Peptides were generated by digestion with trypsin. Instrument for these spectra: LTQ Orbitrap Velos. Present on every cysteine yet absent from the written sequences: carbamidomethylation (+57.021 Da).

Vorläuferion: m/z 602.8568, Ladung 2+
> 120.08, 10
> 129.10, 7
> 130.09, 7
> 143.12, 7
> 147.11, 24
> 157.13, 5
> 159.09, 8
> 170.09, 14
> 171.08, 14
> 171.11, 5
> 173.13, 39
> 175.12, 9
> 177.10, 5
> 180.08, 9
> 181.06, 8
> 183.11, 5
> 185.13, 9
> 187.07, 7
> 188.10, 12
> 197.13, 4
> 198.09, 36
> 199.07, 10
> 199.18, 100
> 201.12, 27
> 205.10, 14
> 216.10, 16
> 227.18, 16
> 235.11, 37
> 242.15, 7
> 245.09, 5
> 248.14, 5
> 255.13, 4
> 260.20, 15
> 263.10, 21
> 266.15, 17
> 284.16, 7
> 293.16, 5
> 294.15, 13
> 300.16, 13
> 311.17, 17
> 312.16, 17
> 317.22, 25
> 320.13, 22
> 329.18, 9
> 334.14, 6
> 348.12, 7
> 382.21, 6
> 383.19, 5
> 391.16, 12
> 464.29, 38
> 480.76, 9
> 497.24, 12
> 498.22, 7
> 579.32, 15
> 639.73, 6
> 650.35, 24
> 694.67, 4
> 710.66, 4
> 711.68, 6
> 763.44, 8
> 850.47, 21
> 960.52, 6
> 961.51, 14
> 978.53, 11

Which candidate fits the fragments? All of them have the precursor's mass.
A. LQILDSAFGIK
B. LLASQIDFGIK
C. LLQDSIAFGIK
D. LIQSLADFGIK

Option D.

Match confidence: very strong
Fragment assignments: imm(F) (120.08), y1-18 (129.10), y1-17 (130.09), y1 (147.11), a2 (199.18), b2 (227.18), y2 (260.20), int. LAD (300.16), int. IQS-18 (311.17), y3 (317.22), int. DFG (320.13), int. IQS (329.18), int. ADF (334.14), int. ADFG (391.16), y4 (464.29), y9-18^2+ (480.76), y5 (579.32), y6 (650.35), y7 (763.44), y8 (850.47), y9-18 (960.52), y9-17 (961.51), y9 (978.53)